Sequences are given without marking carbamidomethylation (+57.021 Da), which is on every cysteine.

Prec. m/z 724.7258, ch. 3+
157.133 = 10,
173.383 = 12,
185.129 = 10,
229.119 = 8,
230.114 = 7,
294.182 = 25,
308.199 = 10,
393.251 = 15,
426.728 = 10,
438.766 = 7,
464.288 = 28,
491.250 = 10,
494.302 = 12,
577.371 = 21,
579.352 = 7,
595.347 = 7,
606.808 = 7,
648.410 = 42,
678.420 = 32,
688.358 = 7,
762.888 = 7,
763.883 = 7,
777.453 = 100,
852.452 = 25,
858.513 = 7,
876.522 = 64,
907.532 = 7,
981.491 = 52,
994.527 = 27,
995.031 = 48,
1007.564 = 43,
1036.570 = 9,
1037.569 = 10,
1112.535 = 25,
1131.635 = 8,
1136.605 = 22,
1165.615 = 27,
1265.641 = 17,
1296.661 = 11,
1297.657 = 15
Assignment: IAPPLSVTQEEMVEAIAVFK (very strong, 99%)
Monoisotopic mass: 2171.1548 Da; Intensity explained: 80%; Protein's organism: Ferrimicrobium acidiphilum; Neutral mass: 2171.156 Da; Order taken from the database: I1-A2, P3-S6, T8-Q9, F19-K20
Matched peaks: [(157.133, "a2"), (185.129, "b2"), (229.119, "int. VE"), (230.114, "int. TQ"), (294.182, "y2"), (308.199, "int. PPL"), (393.251, "y3"), (438.766, "y8++"), (464.288, "y4"), (494.302, "int. PPLSV"), (577.371, "y5"), (579.352, "b6"), (595.347, "int. PPLSVT"), (648.410, "y6"), (678.420, "b7"), (688.358, "y12-H2O++"), (777.453, "y7"), (858.513, "y8-H2O"), (876.522, "y8"), (907.532, "b9"), (994.527, "y18++"), (995.031, "y18++ iso1"), (1007.564, "y9"), (1036.570, "b10"), (1037.569, "b10 iso1"), (1136.605, "y10"), (1165.615, "b11"), (1265.641, "y11"), (1296.661, "b12"), (1297.657, "b12 iso1")]

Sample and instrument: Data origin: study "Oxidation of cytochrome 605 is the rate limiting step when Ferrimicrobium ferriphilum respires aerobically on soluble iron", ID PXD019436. The sample was obtained from Ferrimicrobium acidiphilum DSM 19497. Proteins were digested with trypsin. Instrument used: Orbitrap Fusion. Fragmentation used: HCD.